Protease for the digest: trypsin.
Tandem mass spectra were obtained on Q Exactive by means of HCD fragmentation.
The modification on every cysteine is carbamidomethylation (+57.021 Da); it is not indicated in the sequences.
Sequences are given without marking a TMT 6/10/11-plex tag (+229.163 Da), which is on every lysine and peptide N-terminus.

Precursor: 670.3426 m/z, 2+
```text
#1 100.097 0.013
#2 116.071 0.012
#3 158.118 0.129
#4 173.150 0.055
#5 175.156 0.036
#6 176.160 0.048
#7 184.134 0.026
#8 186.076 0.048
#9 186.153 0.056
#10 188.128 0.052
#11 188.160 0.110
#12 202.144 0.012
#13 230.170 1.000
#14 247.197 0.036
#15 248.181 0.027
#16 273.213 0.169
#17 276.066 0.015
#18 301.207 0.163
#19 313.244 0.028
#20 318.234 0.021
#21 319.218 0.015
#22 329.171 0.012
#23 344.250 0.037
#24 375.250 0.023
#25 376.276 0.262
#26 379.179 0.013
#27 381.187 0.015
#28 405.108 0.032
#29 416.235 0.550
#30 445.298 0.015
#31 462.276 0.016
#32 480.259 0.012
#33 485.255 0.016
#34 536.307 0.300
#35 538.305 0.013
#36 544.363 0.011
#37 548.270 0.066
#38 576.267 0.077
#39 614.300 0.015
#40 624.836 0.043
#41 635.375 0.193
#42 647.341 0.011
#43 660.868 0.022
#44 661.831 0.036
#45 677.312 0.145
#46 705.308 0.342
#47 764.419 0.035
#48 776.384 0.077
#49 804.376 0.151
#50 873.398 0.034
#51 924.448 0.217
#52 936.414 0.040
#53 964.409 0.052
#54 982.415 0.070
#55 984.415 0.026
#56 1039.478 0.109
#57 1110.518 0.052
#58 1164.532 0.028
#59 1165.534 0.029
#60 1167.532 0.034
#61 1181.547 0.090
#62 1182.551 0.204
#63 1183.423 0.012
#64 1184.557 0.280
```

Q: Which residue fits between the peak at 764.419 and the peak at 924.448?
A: The spacing comes out at 160.029. That corresponds to cysteine (C) with carbamidomethylation, residue mass 160.031.

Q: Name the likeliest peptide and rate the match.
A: ADCEVCK - very strong, 99%

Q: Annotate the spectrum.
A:
230.170 → tag ion
273.213 → a1
276.066 → internal-DC
301.207 → b1
376.276 → y1
405.108 → internal-DCE
416.235 → b2
536.307 → y2
548.270 → a3
576.267 → b3
635.375 → y3
661.831 → precursor-NH3^2+
677.312 → a4
705.308 → b4
764.419 → y4
776.384 → a5
804.376 → b5
924.448 → y5
936.414 → a6
964.409 → b6
1039.478 → y6